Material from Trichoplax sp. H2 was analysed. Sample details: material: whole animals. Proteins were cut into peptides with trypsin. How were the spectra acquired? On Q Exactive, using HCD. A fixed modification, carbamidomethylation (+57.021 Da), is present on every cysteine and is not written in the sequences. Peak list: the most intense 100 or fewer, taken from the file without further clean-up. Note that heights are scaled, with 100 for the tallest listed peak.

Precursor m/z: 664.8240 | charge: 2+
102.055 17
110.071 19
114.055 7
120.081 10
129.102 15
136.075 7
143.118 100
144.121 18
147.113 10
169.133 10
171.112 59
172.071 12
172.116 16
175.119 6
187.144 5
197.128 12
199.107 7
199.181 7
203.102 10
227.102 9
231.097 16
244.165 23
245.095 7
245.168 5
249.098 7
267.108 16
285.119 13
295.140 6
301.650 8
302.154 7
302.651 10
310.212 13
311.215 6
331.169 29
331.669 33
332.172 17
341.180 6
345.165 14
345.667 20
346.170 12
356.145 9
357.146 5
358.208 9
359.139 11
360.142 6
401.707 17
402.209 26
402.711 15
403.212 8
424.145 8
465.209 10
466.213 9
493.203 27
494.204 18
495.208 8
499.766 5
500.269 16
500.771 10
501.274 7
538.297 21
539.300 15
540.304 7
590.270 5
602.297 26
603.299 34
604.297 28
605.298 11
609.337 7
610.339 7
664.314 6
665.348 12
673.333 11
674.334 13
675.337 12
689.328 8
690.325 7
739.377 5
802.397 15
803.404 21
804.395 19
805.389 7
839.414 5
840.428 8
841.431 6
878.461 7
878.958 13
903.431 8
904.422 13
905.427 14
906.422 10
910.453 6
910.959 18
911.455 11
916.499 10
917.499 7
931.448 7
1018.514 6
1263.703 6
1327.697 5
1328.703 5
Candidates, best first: {"[Acetyl]-AGNINNLDEQAK": "90%"}
Elemental formula: C54H89N17O22
Calculated mass: 1327.6368 Da
Mass error: -2.5 ppm
Share of listed intensity explained: 7%
Backbone bonds with an ion: 5 of 11
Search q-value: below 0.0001
Protein match: Mitochondrial import inner membrane translocase subunit (TRIADDRAFT_18962, B3RJD4)
Protein positions: 2-13
Peak annotations:
147.11: y1 +K
931.45: y8
114.06: b1 +[Acetyl]-A
285.12: b3 +GN
739.38: b7
129.10: y1-H2O
267.11: b3-H2O
102.06: imm(E)